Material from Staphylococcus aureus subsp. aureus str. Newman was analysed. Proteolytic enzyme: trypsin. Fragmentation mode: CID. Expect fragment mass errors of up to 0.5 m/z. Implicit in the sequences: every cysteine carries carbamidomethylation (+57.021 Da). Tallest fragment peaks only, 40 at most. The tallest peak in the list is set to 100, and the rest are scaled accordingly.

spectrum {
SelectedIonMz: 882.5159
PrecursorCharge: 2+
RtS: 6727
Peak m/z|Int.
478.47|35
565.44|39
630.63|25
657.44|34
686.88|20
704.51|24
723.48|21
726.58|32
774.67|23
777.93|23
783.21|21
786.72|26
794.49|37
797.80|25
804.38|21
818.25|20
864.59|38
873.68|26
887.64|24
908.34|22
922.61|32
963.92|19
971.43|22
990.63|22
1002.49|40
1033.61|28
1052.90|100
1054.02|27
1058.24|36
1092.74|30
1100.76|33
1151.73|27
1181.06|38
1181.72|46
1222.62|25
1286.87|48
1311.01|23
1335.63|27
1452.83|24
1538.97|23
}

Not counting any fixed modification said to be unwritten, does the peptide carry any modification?
Yes, modified as follows: a heavy SILAC label on K17.

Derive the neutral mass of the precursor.
1763.017 Da; that is (m/z − 1.00728) times 2.

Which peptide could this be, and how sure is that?
VVTELALDTGTVSPLLK[Label:13C(6)15N(2)]
Match confidence: near certain

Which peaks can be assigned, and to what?
478.47 [y(4)], 565.44 [y(5)], 1151.73 [y(11)], 1222.62 [y(12)], 1335.63 [y(13)], 726.58 [b(7)], 1100.76 [b(11)], 1286.87 [b(13)], 774.67 [y(15)-H2O^2+], 1181.72 [b(12)-H2O], 873.68 [precursor-H2O^2+]

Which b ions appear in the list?
b7, b11 and b13.

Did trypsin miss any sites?
No site was missed.

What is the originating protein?
HTH-type transcriptional regulator MgrA (mgrA, P0C1S0), residues 58 to 74.

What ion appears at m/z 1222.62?
You are looking at y(12) at m/z 1222.62, which corresponds to the last 12 residues (ALDTGTVSPLLK), charge 1+.